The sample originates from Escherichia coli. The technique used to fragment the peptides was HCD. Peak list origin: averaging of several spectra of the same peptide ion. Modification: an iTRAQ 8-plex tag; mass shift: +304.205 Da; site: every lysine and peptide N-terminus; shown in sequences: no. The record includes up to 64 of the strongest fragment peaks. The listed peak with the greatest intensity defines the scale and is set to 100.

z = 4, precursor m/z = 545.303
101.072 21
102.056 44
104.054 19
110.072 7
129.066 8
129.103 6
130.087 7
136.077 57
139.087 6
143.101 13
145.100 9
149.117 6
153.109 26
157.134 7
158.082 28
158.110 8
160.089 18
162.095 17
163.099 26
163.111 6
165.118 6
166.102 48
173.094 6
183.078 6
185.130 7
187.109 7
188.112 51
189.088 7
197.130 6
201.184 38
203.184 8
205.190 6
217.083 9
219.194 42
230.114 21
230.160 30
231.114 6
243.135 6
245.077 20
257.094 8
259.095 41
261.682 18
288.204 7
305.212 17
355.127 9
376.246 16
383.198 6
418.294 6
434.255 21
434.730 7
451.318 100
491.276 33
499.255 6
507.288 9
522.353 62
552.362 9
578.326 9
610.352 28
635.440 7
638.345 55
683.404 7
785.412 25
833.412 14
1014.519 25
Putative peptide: EGFFTQLATDELAK
Confidence: 99%
Close rivals: none close
Molecular formula: C85[13C]14H156N22[15N]2O30; Protein's organism: Escherichia coli; Residues whose order the peaks leave open: T5-Q6, L7-E11
Fragment ions: y1 at 451.318, y2 at 522.353, y2++ at 261.682, y3 at 635.440, b1 at 434.255, b2 at 491.276, b3 at 638.345, b4 at 785.412, b6 at 1014.519, a3 at 610.352, Q immonium at 101.072, E immonium at 102.056, tag ion at 305.212